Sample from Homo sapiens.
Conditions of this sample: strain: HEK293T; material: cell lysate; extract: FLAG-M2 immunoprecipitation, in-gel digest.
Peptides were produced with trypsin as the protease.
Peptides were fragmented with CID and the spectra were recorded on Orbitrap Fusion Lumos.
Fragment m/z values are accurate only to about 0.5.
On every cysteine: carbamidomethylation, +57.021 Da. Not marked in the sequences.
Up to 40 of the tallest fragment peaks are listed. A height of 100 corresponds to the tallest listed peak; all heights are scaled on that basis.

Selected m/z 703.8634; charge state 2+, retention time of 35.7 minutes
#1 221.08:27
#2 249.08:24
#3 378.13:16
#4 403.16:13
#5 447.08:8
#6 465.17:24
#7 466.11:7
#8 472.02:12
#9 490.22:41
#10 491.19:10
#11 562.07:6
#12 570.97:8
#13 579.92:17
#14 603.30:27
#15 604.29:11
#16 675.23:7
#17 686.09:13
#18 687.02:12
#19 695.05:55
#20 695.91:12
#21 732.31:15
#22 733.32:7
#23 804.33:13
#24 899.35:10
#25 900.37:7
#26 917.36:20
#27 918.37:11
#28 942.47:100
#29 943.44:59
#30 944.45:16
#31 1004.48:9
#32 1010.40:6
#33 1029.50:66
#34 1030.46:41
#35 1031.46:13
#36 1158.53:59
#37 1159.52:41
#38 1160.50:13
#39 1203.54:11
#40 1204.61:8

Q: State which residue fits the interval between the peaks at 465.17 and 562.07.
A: Measured gap 96.90 versus residue mass 97.05: a match to proline (P).

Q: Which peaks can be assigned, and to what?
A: 942.47 [y_9+]; 1029.50 [y_10+]; 943.44 [y_9+ isotope]; 1158.53 [y_11+]; 695.05 [p-H2O++]; 490.22 [y_5+]; 1030.46 [y_10+ isotope]; 1159.52 [y_11+ isotope]; 603.30 [y_6+]; 221.08 [a_2+]; 465.17 [b_4+]; 249.08 [b_2+]; 917.36 [b_8+]; 579.92 [y_11++]; 378.13 [b_3+]; 732.31 [y_7+]; 403.16 [y_4+]; 804.33 [b_7+]; 604.29 [y_6+ isotope]; 1203.54 [b_11+]; 918.37 [b_8+ isotope]; 899.35 [b_8-H2O+]; 491.19 [y_5+ isotope]; 1004.48 [b_9+]; 570.97 [y_11-H2O++]; 447.08 [b_4-H2O+]; 1204.61 [b_11+ isotope]; 675.23 [b_6+]; 466.11 [b_4+ isotope]; 733.32 [y_7+ isotope]; 562.07 [b_5+]

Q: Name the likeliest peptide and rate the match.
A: TFESPLELSAQGK
Assignment confidence: very strong
Not ruled out: none close

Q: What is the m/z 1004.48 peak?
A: At m/z 1004.48: b_9+, corresponding to the first 9 residues (TFESPLELS), charge 1+.

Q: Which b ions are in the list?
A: b2, b3, b4, b5, b6, b7, b8, b9 and b11.

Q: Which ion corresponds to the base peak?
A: At m/z 942.47: y_9+, corresponding to the last 9 residues (PLELSAQGK), charge 1+.

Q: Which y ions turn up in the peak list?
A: y4, y5, y6, y7, y9, y10 and y11.